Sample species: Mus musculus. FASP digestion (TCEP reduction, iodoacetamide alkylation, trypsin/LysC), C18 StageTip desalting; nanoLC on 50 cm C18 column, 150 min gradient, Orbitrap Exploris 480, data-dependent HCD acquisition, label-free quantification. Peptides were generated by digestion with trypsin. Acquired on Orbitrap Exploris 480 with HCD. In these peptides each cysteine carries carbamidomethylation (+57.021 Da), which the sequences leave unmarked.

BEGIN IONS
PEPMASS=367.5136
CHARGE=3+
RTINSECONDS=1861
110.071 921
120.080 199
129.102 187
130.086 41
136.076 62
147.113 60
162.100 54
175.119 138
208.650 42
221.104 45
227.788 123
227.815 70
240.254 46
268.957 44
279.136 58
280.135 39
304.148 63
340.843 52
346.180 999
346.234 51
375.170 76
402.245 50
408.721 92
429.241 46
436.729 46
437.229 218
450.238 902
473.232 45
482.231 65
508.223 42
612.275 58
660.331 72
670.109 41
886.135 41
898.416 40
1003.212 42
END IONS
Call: HM(+15.99)REENLR 99%
Mods: oxidation on M2
Molecular formula: C43H73N17O15S
Theoretical neutral mass: 1099.5193 Da
Precursor mass error: -0.3 ppm
Share of listed intensity explained: 64%
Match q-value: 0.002
Species: Mus musculus
Precursor neutral mass: 1099.519 Da
Identified fragments:
346.180: parent-CH4SO+++
110.071: imm H
450.238: y7-CH4SO++
175.119: y1
408.721: y6++
660.331: y5
482.231: y7++
402.245: y3
221.104: b3++
473.232: y7-H2O++